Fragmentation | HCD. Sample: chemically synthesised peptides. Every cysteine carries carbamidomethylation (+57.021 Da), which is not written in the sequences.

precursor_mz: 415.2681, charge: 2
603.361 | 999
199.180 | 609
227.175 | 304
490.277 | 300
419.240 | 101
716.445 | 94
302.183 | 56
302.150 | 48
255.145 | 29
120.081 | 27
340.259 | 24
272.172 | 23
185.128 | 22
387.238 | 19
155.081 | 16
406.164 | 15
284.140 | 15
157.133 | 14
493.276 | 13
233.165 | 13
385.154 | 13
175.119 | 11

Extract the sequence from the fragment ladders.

Since the precursor at m/z 415.2681 has charge 2+, its neutral mass is 828.522 Da.

Series: y; read from: C-terminus; start: water plus a proton (19.018):
y1 175.119: +156.101 = R
y2 272.172: +97.053 = P
y3 419.240: +147.068 = F
y4 490.277: +71.037 = A
y5 603.361: +113.084 = L/I
y6 716.445: +113.084 = L/I
Beyond the last y ion, up to the whole peptide (MH+): 113.08 = L/I

We read the b series from the N-terminus, starting from a proton (1.007):
b2 227.175: +226.168 = possibly L/I + L/I
b3 340.259: +113.084 = L/I

The matching peptide is IIIAFPR; 828.522 Da is its calculated mass. Telling L from I takes more than these masses.

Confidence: firm
Fragment assignments: 120.081 = Imm-F, 157.133 = internal-IA-CO, 175.119 = y1, 185.128 = internal-IA, 199.180 = a2, 227.175 = b2, 255.145 = y2-NH3, 272.172 = y2, 302.183 = y5²⁺, 340.259 = b3, 419.240 = y3, 490.277 = y4, 603.361 = y5, 716.445 = y6